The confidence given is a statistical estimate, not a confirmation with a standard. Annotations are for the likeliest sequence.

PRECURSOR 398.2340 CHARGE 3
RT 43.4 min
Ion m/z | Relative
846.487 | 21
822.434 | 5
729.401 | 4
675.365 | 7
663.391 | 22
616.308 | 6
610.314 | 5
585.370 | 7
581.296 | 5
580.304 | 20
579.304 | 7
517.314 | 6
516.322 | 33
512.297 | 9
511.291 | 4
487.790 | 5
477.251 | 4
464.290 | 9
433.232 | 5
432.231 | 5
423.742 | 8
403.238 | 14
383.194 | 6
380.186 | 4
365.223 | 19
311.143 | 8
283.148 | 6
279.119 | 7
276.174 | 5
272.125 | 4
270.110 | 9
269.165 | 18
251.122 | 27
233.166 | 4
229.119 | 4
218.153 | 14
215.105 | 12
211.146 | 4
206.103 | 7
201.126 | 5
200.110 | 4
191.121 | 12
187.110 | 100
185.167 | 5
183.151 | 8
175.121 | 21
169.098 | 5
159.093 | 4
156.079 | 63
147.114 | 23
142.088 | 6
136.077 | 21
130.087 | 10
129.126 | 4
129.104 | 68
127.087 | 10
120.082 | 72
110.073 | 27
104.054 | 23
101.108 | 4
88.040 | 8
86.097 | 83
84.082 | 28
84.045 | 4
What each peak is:
y1	147.114
y2	218.153
y3	365.223
y4	464.290
y8	846.487
y8^2	423.742
y9^2	487.790
b6	616.308
b7	729.401
y1-H2O	129.104
y1-NH3	130.087
y2-NH3	201.126
y6-NH3	675.365
a2	191.121
internal-PGD	270.110
internal-PGDL	383.194
K-NH3 immonium	84.082
L/I immonium	86.097
D immonium	88.040
K immonium	101.108
F immonium	120.082
Proposed peptide: AFKPGDLVFAK - 99%
Mods: none; Formula: C58H89N13O14; Calculated mass: 1191.6652 Da; Error: +12.5 ppm; Matched intensity: 43%; Backbone bonds with an ion: 7 of 10; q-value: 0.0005; Source protein: Hepatoma-derived growth factor-related protein 2 (HDGFL2, Q7Z4V5); Species: Homo sapiens; Precursor neutral mass: 1191.680 Da; Stretches of unproven order: A1-F2, P4-D6

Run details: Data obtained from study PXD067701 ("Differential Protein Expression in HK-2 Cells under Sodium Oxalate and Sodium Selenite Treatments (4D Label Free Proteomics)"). Taxon: Homo sapiens. Recorded for this sample: strain: HK-2; material: cells. The proteins were cleaved with trypsin. Recorded with HCD fragmentation (instrument: Q Exactive).